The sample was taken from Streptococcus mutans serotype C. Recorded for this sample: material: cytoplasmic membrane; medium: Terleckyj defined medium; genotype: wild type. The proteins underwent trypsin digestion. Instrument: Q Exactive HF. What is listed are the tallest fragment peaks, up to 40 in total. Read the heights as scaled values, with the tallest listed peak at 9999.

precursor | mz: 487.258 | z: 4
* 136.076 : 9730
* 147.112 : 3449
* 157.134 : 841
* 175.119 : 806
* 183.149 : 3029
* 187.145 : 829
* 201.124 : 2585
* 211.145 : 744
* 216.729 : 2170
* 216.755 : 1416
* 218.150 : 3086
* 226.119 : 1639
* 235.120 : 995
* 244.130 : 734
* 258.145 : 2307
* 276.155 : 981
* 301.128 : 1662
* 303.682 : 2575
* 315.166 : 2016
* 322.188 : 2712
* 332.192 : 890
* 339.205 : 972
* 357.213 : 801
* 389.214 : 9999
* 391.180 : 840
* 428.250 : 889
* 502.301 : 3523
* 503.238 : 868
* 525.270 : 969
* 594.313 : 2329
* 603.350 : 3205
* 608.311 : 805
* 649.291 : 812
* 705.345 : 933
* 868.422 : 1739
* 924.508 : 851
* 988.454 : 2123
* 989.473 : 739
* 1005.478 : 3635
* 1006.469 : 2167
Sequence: KDLANYYHPIQTLGNAK 0.99
Calculated mass: 1945.0058 Da; Share of listed intensity explained: 74%; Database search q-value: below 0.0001; Protein's organism: Streptococcus mutans
Ion assignments: 136.08 -> imm(Y), 147.11 -> y1, 183.15 -> internal-PI-CO, 201.12 -> y2-NH3, 211.15 -> internal-PI, 218.15 -> y2, 226.12 -> b2-H2O, 235.12 -> internal-HP, 244.13 -> b2, 301.13 -> internal-YH, 315.17 -> y3-NH3, 332.19 -> y3, 339.21 -> b3-H2O, 357.21 -> b3, 389.21 -> y4, 428.25 -> b4, 502.30 -> y5, 503.24 -> b8(2+), 525.27 -> b5-NH3, 603.35 -> y6, 608.31 -> b10(2+), 705.35 -> b6, 868.42 -> b7, 924.51 -> y9-NH3, 988.45 -> b8-NH3, 1005.48 -> b8